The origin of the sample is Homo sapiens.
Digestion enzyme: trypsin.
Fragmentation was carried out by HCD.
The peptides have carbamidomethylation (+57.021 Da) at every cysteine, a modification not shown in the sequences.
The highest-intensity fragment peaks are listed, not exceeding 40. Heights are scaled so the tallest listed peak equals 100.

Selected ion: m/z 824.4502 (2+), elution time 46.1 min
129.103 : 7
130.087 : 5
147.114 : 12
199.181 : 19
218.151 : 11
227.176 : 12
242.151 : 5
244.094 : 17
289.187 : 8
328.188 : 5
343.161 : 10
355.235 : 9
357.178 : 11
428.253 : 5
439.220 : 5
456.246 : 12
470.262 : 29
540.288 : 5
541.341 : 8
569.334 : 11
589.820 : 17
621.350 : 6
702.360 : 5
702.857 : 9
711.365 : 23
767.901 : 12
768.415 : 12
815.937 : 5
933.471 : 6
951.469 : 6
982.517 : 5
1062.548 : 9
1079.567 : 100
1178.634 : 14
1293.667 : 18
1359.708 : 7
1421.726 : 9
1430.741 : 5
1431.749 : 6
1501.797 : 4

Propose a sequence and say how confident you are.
{"ILQDVPFNRFEAAK": 0.99}

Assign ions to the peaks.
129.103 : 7 y1-18
130.087 : 5 y1-17
147.114 : 12 y1
199.181 : 19 a2
218.151 : 11 y2
227.176 : 12 b2
242.151 : 5 internal LQ
244.094 : 17 internal QD
289.187 : 8 y3
328.188 : 5 unassigned
343.161 : 10 internal QDV
355.235 : 9 b3
357.178 : 11 internal LQD
428.253 : 5 unassigned
439.220 : 5 unassigned
456.246 : 12 internal LQDV
470.262 : 29 b4
540.288 : 5 y9(2+)
541.341 : 8 unassigned
569.334 : 11 b5
589.820 : 17 y10(2+)
621.350 : 6 unassigned
702.360 : 5 y12-18(2+)
702.857 : 9 y12-17(2+)
711.365 : 23 y12(2+)
767.901 : 12 y13(2+)
768.415 : 12 unassigned
815.937 : 5 precursor-17(2+)
933.471 : 6 unassigned
951.469 : 6 unassigned
982.517 : 5 y8
1062.548 : 9 y9-17
1079.567 : 100 y9
1178.634 : 14 y10
1293.667 : 18 y11
1359.708 : 7 b11
1421.726 : 9 y12
1430.741 : 5 b12
1431.749 : 6 b12 13C
1501.797 : 4 b13

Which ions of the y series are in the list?
y1, y2, y3, y8, y9, y10, y11, y12 and y13.

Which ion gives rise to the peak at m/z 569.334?
m/z 569.334 is labelled b5, which refers to the first 5 residues (ILQDV), charge 1+.